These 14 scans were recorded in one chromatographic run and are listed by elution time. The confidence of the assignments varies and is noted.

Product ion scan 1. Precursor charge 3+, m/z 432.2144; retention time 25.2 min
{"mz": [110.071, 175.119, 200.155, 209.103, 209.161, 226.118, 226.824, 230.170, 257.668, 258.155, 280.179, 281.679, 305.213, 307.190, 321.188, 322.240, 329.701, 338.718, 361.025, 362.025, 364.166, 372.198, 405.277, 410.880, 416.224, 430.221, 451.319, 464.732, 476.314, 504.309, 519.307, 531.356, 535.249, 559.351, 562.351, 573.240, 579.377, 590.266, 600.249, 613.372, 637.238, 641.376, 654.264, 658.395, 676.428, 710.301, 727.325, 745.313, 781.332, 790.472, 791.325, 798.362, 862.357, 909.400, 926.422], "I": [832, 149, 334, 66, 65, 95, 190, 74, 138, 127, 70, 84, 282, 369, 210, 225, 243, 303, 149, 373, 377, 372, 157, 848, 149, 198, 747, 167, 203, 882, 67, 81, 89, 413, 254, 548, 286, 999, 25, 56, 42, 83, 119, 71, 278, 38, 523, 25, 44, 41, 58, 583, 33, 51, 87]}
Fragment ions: 175.12 = y1 +R | 654.26 = y4 +W(+31.99)NM(+15.99) | 791.33 = y5 +H | 862.36 = y6 +A | 504.31 = b2 +(+304.21)-QA | 321.19 = b3 2+ +H | 430.22 = b4 2+ +W(+31.99) | 258.16 = y2-CH4SO | 372.20 = y3-CH4SO | 590.27 = y4-CH4SO | 637.24 = y4-NH3 | 727.33 = y5-CH4SO | 798.36 = y6-CH4SO | 405.28 = a1 | 476.31 = a2 | 613.37 = a3 | 410.88 = prec-CH4SO 3+ | 110.07 = imm H | 305.21 = cleaved tag
Best candidate: (+304.21)-QAHW(+31.99)NM(+15.99)R (confidence 90%)
Modified residues: a TMTpro tag on the N-terminus, dioxidation on W4 and oxidation on M6
Chemical formula: C48[13C]7H84N16[15N]2O16S
Precursor error: +0.4 ppm
Explained intensity: 50%
Backbone bonds with an ion: 5 of 6
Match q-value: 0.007
Precursor neutral mass: 1293.621 Da

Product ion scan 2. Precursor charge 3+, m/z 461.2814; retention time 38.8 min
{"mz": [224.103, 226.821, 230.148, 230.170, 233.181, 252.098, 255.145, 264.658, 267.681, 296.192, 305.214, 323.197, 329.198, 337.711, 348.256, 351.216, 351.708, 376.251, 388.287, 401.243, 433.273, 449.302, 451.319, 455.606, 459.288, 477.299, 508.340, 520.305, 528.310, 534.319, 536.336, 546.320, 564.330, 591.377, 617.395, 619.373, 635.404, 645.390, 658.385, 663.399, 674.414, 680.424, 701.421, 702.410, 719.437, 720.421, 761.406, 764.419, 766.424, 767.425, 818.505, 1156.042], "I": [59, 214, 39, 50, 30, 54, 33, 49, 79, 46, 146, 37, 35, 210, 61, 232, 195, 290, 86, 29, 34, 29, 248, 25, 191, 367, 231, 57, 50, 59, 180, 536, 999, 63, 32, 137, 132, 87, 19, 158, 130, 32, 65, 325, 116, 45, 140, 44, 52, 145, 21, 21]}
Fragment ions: 451.32 = y1 +K(+304.21) | 508.34 = y2 +G | 591.38 = y3 +T(-18.01) | 296.19 = y3 2+ | 719.44 = y4 +Q | 818.51 = y5 +V | 376.25 = b1 +(+304.21)-A | 477.30 = b2 +T | 564.33 = b3 +S | 663.40 = b4 +V | 701.42 = y4-H2O | 702.41 = y4-NH3 | 351.22 = y4-H2O 2+ | 351.71 = y4-NH3 2+ | 401.24 = y5-NH3 2+ | 459.29 = b2-H2O | 546.32 = b3-H2O | 645.39 = b4-H2O | 348.26 = a1 | 449.30 = a2 | 536.34 = a3 | 635.40 = a4 | 455.61 = prec-NH3 3+ | 305.21 = cleaved tag
Best candidate: (+304.21)-ATSVQT(-18.01)GK(+304.21) (confidence 90%)
Modified residues: a TMTpro tag on the N-terminus, dehydration on T6 and a TMTpro tag on K8
Chemical formula: C48[13C]14H106N12[15N]4O18
Precursor error: +0.1 ppm
Explained intensity: 71%
Backbone bonds with an ion: 7 of 7
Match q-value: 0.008
Precursor neutral mass: 1380.822 Da

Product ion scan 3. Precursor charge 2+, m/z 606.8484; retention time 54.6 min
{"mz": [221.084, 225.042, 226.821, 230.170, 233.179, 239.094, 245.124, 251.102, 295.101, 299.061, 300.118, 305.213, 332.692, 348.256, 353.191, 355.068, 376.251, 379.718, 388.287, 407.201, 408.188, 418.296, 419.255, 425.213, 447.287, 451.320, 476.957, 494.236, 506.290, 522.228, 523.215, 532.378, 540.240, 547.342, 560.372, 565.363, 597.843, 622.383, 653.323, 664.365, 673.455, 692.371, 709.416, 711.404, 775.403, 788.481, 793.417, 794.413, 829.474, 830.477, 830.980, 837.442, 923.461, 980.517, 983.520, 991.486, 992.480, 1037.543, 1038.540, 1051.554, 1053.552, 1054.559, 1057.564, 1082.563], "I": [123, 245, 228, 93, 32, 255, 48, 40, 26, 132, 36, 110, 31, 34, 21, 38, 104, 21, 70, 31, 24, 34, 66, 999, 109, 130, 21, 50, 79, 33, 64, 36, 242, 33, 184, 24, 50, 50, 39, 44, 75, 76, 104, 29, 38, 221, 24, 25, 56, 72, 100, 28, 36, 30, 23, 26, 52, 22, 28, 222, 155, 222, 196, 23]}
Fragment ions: 425.21 = y3 +SYR | 540.24 = y4 +D | 653.32 = y5 +I | 837.44 = y7 +AL | 376.25 = b1 +(+304.21)-A | 447.29 = b2 +A | 560.37 = b3 +L | 673.46 = b4 +I | 788.48 = b5 +D | 407.20 = y3-H2O | 408.19 = y3-NH3 | 522.23 = y4-H2O | 523.22 = y4-NH3 | 348.26 = a1 | 532.38 = a3 | 597.84 = prec-H2O 2+ | 305.21 = cleaved tag
Best candidate: (+304.21)-AALIDSYR (confidence 95%)
Modified residues: a TMTpro tag on the N-terminus
Chemical formula: C48[13C]7H90N12[15N]2O16
Precursor error: -1.0 ppm
Explained intensity: 40%
Backbone bonds with an ion: 5 of 7
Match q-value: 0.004
Precursor neutral mass: 1211.682 Da

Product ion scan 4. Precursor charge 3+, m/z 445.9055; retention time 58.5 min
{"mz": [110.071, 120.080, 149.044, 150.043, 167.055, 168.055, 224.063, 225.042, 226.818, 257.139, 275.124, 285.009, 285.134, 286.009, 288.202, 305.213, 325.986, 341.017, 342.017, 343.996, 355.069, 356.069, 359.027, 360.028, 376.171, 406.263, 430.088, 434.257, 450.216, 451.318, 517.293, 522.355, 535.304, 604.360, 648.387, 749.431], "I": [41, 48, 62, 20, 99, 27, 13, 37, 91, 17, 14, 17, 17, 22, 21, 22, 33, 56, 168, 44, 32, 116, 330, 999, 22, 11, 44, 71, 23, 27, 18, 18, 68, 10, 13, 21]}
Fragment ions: 450.22 = y3 +HFF | 434.26 = b1 +(+304.21)-E | 535.30 = b2 +T | 648.39 = b3 +I | 749.43 = b4 +T | 517.29 = b2-H2O | 406.26 = a1 | 110.07 = imm H | 120.08 = imm F | 305.21 = cleaved tag
Best candidate: (+304.21)-ETITHHFF (confidence 80%)
Precursor neutral mass: 1334.695 Da

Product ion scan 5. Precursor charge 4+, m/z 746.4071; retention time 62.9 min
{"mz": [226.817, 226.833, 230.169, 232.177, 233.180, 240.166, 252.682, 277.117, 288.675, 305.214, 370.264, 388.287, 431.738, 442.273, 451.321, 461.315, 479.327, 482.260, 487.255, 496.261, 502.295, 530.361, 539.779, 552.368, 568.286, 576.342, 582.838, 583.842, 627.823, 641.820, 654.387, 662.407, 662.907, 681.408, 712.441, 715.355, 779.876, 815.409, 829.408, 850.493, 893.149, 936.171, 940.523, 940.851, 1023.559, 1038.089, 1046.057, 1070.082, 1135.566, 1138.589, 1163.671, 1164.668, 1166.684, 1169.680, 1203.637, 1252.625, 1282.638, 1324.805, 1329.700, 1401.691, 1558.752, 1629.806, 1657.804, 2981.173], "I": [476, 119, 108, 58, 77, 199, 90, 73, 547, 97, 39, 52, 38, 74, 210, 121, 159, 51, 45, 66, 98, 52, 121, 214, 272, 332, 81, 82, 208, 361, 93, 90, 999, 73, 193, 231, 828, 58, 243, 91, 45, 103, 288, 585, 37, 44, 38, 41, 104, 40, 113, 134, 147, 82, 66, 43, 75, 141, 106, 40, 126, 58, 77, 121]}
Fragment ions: 451.32 = y1 +K(+304.21) | 552.37 = y2 +T | 681.41 = y3 +E | 1324.81 = y6 +PK(+304.21)N | 662.91 = y6 2+ | 442.27 = y6 3+ | 712.44 = y7 2+ +V | 850.49 = y9 2+ +FE | 1203.64 = y17 2+ | 461.32 = b1 +(+304.21)-R | 576.34 = b2 +N(+0.98) | 288.68 = b2 2+ | 496.26 = b7 2+ | 539.78 = b8 2+ +S | 1135.57 = b9 +G | 568.29 = b9 2+ | 1282.64 = b10 +F | 641.82 = b10 2+ | 715.36 = b11 2+ +F | 1558.75 = b12 +E | 779.88 = b12 2+ | 1657.80 = b13 +V | 829.41 = b13 2+ | 654.39 = y6-NH3 2+ | 487.26 = b7-H2O 2+ | 277.12 = int(FE) | 530.36 = int(PK(+304.21)) | 305.21 = cleaved tag
Best candidate: (+304.21)-RN(+0.98)GGEATSGFFEVPK(+304.21)NETK(+304.21) at M+1 (confidence 80%)
Precursor neutral mass: 2981.599 Da (M+1 peak)

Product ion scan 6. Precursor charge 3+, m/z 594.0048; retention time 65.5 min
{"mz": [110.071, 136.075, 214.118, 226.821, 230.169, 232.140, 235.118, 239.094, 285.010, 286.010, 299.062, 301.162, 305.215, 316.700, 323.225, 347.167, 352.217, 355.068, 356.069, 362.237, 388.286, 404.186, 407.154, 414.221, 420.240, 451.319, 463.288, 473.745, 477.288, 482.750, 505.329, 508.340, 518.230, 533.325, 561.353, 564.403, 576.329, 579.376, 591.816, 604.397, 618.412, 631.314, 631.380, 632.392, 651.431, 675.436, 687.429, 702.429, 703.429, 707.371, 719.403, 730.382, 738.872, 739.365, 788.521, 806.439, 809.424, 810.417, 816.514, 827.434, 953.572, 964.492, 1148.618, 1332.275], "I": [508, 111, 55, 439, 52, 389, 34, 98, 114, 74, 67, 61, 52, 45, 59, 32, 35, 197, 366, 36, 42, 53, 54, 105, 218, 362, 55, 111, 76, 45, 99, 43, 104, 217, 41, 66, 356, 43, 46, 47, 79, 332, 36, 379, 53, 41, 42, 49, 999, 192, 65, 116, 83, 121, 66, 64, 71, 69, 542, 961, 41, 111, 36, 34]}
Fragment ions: 232.14 = y2 +GR | 347.17 = y3 +N(+0.98) | 404.19 = y4 +G | 518.23 = y5 +N | 631.31 = y6 +L | 730.38 = y7 +V | 827.43 = y8 +P | 414.22 = y8 2+ | 964.49 = y9 +H | 482.75 = y9 2+ | 1148.62 = y11 +AI | 420.24 = b1 +(+304.21)-D | 533.33 = b2 +L | 632.39 = b3 +V | 703.43 = b4 +A | 816.51 = b5 +I | 953.57 = b6 +H | 477.29 = b6 2+ | 505.33 = a2 | 604.40 = a3 | 675.44 = a4 | 788.52 = a5 | 235.12 = int(HP) | 110.07 = imm H | 305.22 = cleaved tag
Best candidate: (+304.21)-DLVAIHPVLNGN(+0.98)GR (confidence 99%)
Modified residues: a TMTpro tag on the N-terminus and deamidation on N12
Chemical formula: C72[13C]7H131N21[15N]2O23
Precursor error: -2.1 ppm
Explained intensity: 58%
Backbone bonds with an ion: 12 of 13
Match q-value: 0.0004
Protein: Fido domain-containing protein (Bd2033, Q6MLH7)
Precursor neutral mass: 1778.993 Da

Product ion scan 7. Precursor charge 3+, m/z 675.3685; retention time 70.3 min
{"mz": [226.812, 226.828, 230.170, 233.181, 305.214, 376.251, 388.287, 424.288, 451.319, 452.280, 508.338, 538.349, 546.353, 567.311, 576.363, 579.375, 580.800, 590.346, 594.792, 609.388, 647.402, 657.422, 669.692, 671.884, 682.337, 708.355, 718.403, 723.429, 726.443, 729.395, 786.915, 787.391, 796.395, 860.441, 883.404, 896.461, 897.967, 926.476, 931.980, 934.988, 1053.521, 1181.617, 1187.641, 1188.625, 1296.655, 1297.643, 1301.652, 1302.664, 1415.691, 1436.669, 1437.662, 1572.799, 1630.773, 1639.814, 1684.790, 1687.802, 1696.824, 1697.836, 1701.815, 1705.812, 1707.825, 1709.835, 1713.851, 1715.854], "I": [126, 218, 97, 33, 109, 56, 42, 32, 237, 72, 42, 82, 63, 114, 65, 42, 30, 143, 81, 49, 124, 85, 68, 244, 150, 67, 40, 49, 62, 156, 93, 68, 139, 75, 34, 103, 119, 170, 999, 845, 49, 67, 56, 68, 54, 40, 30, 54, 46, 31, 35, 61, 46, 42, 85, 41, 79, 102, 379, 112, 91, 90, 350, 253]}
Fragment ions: -
Best candidate: no confident match
Precursor neutral mass: 2023.084 Da

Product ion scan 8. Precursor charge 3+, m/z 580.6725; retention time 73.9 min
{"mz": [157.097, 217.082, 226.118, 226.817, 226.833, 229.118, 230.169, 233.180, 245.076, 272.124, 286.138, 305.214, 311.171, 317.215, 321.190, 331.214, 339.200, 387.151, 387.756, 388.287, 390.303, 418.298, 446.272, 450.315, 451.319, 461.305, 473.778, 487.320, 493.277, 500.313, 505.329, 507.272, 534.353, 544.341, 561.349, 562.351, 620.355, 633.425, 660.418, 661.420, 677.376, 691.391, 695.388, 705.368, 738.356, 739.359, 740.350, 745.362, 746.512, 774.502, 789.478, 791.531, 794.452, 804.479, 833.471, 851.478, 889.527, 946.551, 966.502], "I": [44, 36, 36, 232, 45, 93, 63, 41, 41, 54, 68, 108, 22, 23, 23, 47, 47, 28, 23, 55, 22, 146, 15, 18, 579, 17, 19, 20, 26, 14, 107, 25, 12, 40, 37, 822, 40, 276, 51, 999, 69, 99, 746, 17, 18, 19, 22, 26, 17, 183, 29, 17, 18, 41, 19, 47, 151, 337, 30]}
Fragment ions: 451.32 = y1 +K(+304.21) | 695.39 = y3 +DE | 794.45 = y4 +V | 851.48 = y5 +G | 966.50 = y6 +N(+0.98) | 418.30 = b1 +(+304.21)-L | 505.33 = b2 +S | 562.35 = b3 +G | 661.42 = b4 +V | 774.50 = b5 +L | 889.53 = b6 +N(+0.98) | 946.55 = b7 +G | 677.38 = y3-H2O | 833.47 = y5-H2O | 487.32 = b2-H2O | 544.34 = b3-H2O | 390.30 = a1 | 534.35 = a3 | 633.43 = a4 | 746.51 = a5 | 157.10 = int(GV) | 217.08 = int(DE-CO) | 229.12 = int(LN(+0.98)) | 245.08 = int(DE) | 272.12 = int(N(+0.98)GV) | 286.14 = int(LN(+0.98)G) | 387.15 = int(N(+0.98)GVD) | 305.21 = cleaved tag
Best candidate: (+304.21)-LSGVLN(+0.98)GVDEK(+304.21) (confidence 99%)
Modified residues: a TMTpro tag on the N-terminus, deamidation on N6 and a TMTpro tag on K11
Chemical formula: C64[13C]14H132N14[15N]4O25
Precursor error: -0.3 ppm
Explained intensity: 81%
Backbone bonds with an ion: 9 of 10
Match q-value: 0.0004
Precursor neutral mass: 1738.996 Da

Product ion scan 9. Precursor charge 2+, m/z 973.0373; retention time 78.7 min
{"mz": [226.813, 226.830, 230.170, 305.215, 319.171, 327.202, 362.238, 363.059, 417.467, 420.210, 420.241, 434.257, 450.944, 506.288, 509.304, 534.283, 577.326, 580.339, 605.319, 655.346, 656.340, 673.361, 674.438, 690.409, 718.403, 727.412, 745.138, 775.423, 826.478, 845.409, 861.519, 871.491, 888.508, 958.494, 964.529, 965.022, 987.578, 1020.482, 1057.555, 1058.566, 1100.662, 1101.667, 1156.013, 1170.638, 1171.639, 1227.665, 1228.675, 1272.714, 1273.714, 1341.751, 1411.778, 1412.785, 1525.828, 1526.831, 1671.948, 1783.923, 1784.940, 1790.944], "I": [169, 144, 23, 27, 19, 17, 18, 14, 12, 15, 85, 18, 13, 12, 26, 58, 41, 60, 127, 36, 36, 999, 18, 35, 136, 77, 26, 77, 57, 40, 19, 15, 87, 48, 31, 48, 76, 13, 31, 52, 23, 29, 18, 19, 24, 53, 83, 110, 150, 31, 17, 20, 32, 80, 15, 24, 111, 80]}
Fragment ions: 319.17 = y3 +SGR | 673.36 = y7 | 845.41 = y9 +GD | 958.49 = y10 +L | 1057.56 = y11 +V | 1170.64 = y12 +I | 1227.67 = y13 +G | 1411.78 = y15 +AI | 1525.83 = y16 +N | 420.24 = b1 +(+304.21)-D | 534.28 = b2 +N | 605.32 = b3 +A | 718.40 = b4 +I | 775.42 = b5 +G | 888.51 = b6 +I | 987.58 = b7 +V | 1100.66 = b8 +L | 1272.71 = b10 +GD | 655.35 = y7-H2O | 656.34 = y7-NH3 | 506.29 = a2 | 577.33 = a3 | 690.41 = a4 | 964.53 = prec-NH3 2+ | 305.22 = cleaved tag | 965.02 = prec-NH3 2+ iso1 | 1101.67 = b8 iso1 | 1171.64 = y12 iso1 | 1273.71 = b10 iso1 | 1412.79 = y15 iso1
Best candidate: (+304.21)-DNAIGIVLGDPSGISGR (confidence 99%)
Modified residues: a TMTpro tag on the N-terminus
Chemical formula: C77[13C]7H142N22[15N]2O28
Precursor error: -0.0 ppm
Explained intensity: 67%
Backbone bonds with an ion: 10 of 16
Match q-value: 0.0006
Protein: Outer membrane protein beta-barrel domain-containing protein (Bd1703, Q6MMD2)
Precursor neutral mass: 1944.060 Da

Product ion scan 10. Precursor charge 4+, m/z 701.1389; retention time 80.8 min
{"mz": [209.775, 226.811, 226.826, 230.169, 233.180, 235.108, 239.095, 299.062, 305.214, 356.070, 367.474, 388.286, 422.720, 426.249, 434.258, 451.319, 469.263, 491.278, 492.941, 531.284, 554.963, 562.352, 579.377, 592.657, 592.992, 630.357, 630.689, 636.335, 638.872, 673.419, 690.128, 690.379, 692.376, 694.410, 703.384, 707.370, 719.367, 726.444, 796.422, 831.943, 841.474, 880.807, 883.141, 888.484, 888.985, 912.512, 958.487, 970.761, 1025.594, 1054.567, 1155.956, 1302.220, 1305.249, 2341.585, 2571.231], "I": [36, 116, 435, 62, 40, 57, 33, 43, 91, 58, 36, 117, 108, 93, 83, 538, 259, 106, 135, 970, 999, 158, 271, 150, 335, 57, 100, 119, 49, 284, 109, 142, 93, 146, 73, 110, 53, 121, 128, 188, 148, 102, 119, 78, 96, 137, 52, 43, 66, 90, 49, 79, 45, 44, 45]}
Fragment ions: 451.32 = y1 +K(+304.21) | 579.38 = y2 +Q | 726.44 = y3 +F | 841.47 = y4 +D | 912.51 = y5 +A | 1025.59 = y6 +L | 636.34 = b3 +(+304.21)-MAE | 707.37 = b4 +A | 422.72 = b5 2+ +H | 638.87 = b6 2+ +K(+304.21) | 426.25 = b6 3+ | 703.38 = b7 2+ +E | 469.26 = b7 3+ | 492.94 = b8 3+ +A | 796.42 = b9 2+ +D | 531.28 = b9 3+ | 831.94 = b10 2+ +A | 554.96 = b10 3+ | 888.48 = b11 2+ +I | 592.66 = b11 3+ | 630.36 = b12 3+ +L | 692.38 = b14 3+ +AD | 562.35 = y2-NH3 | 305.21 = cleaved tag | 592.99 = b11 3+ iso1 | 630.69 = b12 3+ iso1 | 888.99 = b11 2+ iso1
Best candidate: (+304.21)-MAEAHK(+304.21)EADAILADFQK(+304.21) at M+1 (confidence 90%)
Modified residues: a TMTpro tag on the N-terminus, a TMTpro tag on K6 and a TMTpro tag on K17
Chemical formula: C106[13C]21H205N25[15N]6O36S
Explained intensity: 68%
Backbone bonds with an ion: 14 of 16
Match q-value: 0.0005
Protein: Large Ala/Glu-rich protein (Bd1169, Q6MNR9)
Precursor neutral mass: 2800.526 Da (M+1 peak)

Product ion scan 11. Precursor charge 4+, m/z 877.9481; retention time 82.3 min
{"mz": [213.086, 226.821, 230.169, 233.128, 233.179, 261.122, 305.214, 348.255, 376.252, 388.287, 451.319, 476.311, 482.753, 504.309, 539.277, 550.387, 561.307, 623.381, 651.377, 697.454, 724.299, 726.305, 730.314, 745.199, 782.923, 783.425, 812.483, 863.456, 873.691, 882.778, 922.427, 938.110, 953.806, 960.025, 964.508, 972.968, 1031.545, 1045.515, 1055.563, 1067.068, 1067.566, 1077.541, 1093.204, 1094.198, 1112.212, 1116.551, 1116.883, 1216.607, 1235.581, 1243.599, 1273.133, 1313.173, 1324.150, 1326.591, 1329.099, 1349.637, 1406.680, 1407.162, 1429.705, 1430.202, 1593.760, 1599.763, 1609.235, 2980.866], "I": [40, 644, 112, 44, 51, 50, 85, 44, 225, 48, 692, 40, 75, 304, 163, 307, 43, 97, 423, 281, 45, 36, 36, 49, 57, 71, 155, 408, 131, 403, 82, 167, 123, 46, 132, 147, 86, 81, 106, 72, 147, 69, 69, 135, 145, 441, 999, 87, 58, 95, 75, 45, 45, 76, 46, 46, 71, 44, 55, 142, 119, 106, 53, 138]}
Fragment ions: 451.32 = y1 +K(+304.21) | 550.39 = y2 +V | 697.45 = y3 +F | 812.48 = y4 +D | 1077.54 = y6 +NE(+21.98) | 539.28 = y6 2+ | 972.97 = y14 2+ | 1273.13 = y19 2+ | 882.78 = y20 3+ +T | 1429.71 = y22 2+ +PD | 376.25 = b1 +(+304.21)-A | 504.31 = b2 +Q | 651.38 = b3 +F | 863.46 = b5 +PD | 964.51 = b6 +T | 782.92 = b11 2+ | 1216.61 = b19 2+ | 348.26 = a1 | 476.31 = a2 | 623.38 = a3 | 873.69 = prec-NH3 4+ | 213.09 = int(PD) | 233.13 = int(PY-CO) | 261.12 = int(PY) | 305.21 = cleaved tag | 783.43 = b11 2+ iso1 | 1430.20 = y22 2+ iso1
Best candidate: (+304.21)-AQFPDTPYIARPGNINAWDNEDFVK(+304.21) + a sodium ion in place of a proton (+21.982 Da) (site open) (confidence 40%)
Precursor neutral mass: 3507.763 Da

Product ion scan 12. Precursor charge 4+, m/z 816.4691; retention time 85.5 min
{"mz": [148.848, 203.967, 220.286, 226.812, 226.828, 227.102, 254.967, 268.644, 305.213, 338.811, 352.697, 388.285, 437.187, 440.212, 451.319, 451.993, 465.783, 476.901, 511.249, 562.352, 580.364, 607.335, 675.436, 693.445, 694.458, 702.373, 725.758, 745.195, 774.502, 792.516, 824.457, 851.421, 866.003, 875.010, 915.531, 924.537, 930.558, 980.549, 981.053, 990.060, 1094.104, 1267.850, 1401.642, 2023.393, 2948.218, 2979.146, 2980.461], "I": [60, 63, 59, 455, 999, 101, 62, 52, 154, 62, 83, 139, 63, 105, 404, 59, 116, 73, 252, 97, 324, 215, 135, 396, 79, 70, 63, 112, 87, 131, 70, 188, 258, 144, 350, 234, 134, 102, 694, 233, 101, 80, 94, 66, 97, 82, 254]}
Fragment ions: -
Best candidate: unknown
Precursor neutral mass: 3261.847 Da

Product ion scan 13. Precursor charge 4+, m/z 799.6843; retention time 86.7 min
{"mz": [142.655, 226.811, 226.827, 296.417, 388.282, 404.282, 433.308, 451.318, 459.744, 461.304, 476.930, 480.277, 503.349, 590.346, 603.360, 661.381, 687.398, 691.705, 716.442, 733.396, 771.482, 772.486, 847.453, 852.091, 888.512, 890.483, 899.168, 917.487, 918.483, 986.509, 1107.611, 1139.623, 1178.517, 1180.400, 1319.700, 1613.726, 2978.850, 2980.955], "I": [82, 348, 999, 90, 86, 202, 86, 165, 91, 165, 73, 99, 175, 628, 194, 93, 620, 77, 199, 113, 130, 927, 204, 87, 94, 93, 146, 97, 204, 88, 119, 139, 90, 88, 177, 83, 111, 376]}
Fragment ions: 603.36 = y5 | 716.44 = y6 +I | 1107.61 = y9 +YLD | 1319.70 = y11 +PD | 1139.62 = y17 2+ | 404.28 = b1 +(+304.21)-V | 503.35 = b2 +V | 733.40 = b4 +N(+0.98)D | 847.45 = b5 +N | 918.48 = b6 +A | 890.48 = a6
Best candidate: (+304.21)-VVN(+0.98)DNAPQTAK(+304.21)EPDYLDIPAFLR (confidence 80%); (+304.21)-VVNDN(+0.98)APQTAK(+304.21)EPDYLDIPAFLR (confidence 10%)
Precursor neutral mass: 3194.708 Da

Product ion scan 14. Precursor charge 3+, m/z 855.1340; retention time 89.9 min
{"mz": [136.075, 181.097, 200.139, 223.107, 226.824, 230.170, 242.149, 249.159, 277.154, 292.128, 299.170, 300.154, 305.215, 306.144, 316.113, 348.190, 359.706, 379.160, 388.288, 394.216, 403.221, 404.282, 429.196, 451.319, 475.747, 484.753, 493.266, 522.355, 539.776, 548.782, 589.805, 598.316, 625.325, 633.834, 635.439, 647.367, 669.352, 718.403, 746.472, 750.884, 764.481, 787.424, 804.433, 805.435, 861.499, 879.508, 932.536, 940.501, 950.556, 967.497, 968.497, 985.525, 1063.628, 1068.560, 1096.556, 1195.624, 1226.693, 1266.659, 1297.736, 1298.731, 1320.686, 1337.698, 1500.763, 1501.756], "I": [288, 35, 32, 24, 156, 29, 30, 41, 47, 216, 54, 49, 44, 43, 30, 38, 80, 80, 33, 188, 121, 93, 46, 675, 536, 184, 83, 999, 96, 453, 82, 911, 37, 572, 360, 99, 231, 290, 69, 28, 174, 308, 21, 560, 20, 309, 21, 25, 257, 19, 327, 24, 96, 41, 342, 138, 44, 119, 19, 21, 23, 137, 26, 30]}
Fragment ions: 451.32 = y1 +K(+304.21) | 522.36 = y2 +A | 635.44 = y3 +I | 764.48 = y4 +E | 879.51 = y5 +D | 1063.63 = y7 +LA | 1226.69 = y8 +Y | 1297.74 = y9 +A | 404.28 = b1 +(+304.21)-V | 647.37 = b3 +QN(+0.98) | 718.40 = b4 +A | 805.44 = b5 +S | 968.50 = b6 +Y | 1096.56 = b7 +Q | 1195.62 = b8 +V | 1266.66 = b9 +A | 1337.70 = b10 +A | 1500.76 = b11 +Y | 746.47 = y4-H2O | 861.50 = y5-H2O | 932.54 = y6-H2O | 787.42 = b5-H2O | 940.50 = a6 | 1068.56 = a7 | 242.15 = int(VAA) | 249.16 = int(YL-CO) | 277.15 = int(YL) | 292.13 = int(YQ) | 299.17 = int(QVA) | 300.15 = int(LAD) | 306.14 = int(AAY) | 316.11 = int(ADE) | 348.19 = int(AYL) | 379.16 = int(SYQ) | 429.20 = int(LADE) | 136.08 = imm Y | 305.22 = cleaved tag | 1298.73 = y9 iso1 | 1501.76 = b11 iso1
Best candidate: (+304.21)-VQN(+0.98)ASYQVAAYLADEIAK(+304.21) (confidence 60%); (+304.21)-VQ(+0.98)NASYQVAAYLADEIAK(+304.21) (confidence 35%)
Precursor neutral mass: 2562.380 Da

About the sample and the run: Peptides were generated by digestion with trypsin. MS used: Orbitrap Fusion Lumos.